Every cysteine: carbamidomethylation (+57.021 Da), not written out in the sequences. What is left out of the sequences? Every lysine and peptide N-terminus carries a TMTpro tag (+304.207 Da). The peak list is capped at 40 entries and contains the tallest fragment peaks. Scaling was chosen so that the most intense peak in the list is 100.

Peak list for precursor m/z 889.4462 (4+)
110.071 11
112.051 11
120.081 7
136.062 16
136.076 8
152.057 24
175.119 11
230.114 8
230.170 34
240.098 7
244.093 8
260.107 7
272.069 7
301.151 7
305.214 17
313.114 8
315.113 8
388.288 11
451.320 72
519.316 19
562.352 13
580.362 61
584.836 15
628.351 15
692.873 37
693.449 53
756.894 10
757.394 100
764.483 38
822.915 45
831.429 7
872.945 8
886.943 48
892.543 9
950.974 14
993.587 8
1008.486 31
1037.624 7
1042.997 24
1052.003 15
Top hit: KNADMSEEMQQDSVECATQALEK
P(correct): 99%
Modifications: only the fixed ones; Calculated monoisotopic mass: 3553.7520 Da; Explained intensity: 78%; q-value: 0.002; From protein: Dynein light chain 1, cytoplasmic (DYNLL1, P63167); Location: 9-31; Taxon: Homo sapiens
Interpreted peaks: int(TQ) (230.114) | int(QD) (244.093) | int(MQ) (260.107) | int(ATQ) (301.151) | intact tag (305.214) | y1 (451.320) | b4^2 (519.316) | y2-H2O (562.352) | y2 (580.362) | b5^2 (584.836) | b6^2 (628.351) | b7^2 (692.873) | y3 (693.449) | b8^2 (757.394) | y4 (764.483) | b9^2 (822.915) | b10^2 (886.943) | y5 (892.543) | b11^2 (950.974) | y6 (993.587) | b12^2 (1008.486) | b4 (1037.624) | b13-H2O^2 (1042.997) | b13^2 (1052.003)

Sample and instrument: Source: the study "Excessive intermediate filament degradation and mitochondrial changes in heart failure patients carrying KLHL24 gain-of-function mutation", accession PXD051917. The biological source of the sample is Homo sapiens. The peptides result from digestion with trypsin. The fragmentation method was HCD, and the measurements were made on Orbitrap Exploris 480.